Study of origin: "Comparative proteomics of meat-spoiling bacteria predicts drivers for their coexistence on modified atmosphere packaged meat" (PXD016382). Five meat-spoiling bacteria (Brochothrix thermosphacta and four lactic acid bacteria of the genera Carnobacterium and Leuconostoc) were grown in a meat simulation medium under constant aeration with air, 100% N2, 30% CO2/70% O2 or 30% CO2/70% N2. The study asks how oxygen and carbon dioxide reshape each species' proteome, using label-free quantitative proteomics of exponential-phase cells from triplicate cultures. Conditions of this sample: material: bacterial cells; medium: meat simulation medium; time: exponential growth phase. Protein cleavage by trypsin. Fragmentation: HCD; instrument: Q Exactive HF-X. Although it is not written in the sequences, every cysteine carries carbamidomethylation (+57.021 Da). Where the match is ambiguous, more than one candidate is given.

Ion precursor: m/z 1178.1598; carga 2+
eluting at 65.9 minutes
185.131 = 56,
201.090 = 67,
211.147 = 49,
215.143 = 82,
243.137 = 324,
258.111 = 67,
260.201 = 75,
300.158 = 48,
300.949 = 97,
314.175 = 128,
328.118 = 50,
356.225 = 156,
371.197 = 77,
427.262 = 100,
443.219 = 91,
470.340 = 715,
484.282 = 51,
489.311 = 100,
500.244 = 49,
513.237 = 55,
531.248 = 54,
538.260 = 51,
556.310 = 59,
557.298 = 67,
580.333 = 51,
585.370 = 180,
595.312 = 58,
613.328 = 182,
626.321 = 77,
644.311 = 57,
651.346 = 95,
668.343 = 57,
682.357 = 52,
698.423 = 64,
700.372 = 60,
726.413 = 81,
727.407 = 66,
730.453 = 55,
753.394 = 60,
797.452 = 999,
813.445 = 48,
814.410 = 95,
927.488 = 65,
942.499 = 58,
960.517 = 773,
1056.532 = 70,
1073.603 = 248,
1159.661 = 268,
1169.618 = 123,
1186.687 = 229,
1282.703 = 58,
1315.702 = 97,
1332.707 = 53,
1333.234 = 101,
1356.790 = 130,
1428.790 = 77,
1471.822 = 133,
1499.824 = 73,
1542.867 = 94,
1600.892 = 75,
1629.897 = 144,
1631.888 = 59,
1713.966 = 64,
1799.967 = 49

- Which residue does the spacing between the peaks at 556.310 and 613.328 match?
  The two peaks differ by 57.018; this matches glycine (G), residue mass 57.021.

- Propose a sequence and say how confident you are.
  LEIAEGLSADGLLIYPDDPLLK
Certainty: 99%

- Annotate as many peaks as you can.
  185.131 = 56 internal IA,
201.090 = 67 internal AE,
211.147 = 49 internal PL,
215.143 = 82 a2,
243.137 = 324 b2,
258.111 = 67 internal AEG,
260.201 = 75 y2,
300.158 = 48 internal EGL,
300.949 = 97 unassigned,
314.175 = 128 internal EIA,
328.118 = 50 internal PDD,
356.225 = 156 b3,
371.197 = 77 internal IAEG,
427.262 = 100 b4,
443.219 = 91 internal EIAE,
470.340 = 715 y4,
484.282 = 51 unassigned,
489.311 = 100 unassigned,
500.244 = 49 unassigned,
513.237 = 55 unassigned,
531.248 = 54 unassigned,
538.260 = 51 internal PDDPL,
556.310 = 59 b5,
557.298 = 67 unassigned,
580.333 = 51 unassigned,
585.370 = 180 y5,
595.312 = 58 b6-H2O,
613.328 = 182 b6,
626.321 = 77 unassigned,
644.311 = 57 unassigned,
651.346 = 95 internal PDDPLL,
668.343 = 57 unassigned,
682.357 = 52 unassigned,
698.423 = 64 a7,
700.372 = 60 unassigned,
726.413 = 81 b7,
727.407 = 66 y13-H2O(2+),
730.453 = 55 unassigned,
753.394 = 60 unassigned,
797.452 = 999 y7,
813.445 = 48 b8,
814.410 = 95 unassigned,
927.488 = 65 unassigned,
942.499 = 58 y8-H2O,
960.517 = 773 y8,
1056.532 = 70 b11,
1073.603 = 248 y9,
1159.661 = 268 unassigned,
1169.618 = 123 b12,
1186.687 = 229 y10,
1282.703 = 58 b13,
1315.702 = 97 unassigned,
1332.707 = 53 unassigned,
1333.234 = 101 unassigned,
1356.790 = 130 y12,
1428.790 = 77 unassigned,
1471.822 = 133 y13,
1499.824 = 73 unassigned,
1542.867 = 94 y14,
1600.892 = 75 unassigned,
1629.897 = 144 y15,
1631.888 = 59 unassigned,
1713.966 = 64 unassigned,
1799.967 = 49 unassigned

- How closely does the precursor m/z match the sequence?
  With a calculated m/z of 1178.1383, the error comes to +18.2 ppm.

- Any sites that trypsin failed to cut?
  No site was missed.

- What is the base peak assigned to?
  mz=797.452; ion=y7; description=the last 7 residues (PDDPLLK), charge 1+

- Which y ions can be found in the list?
  y2, y4, y5, y7, y8, y9, y10, y12, y13, y14 and y15.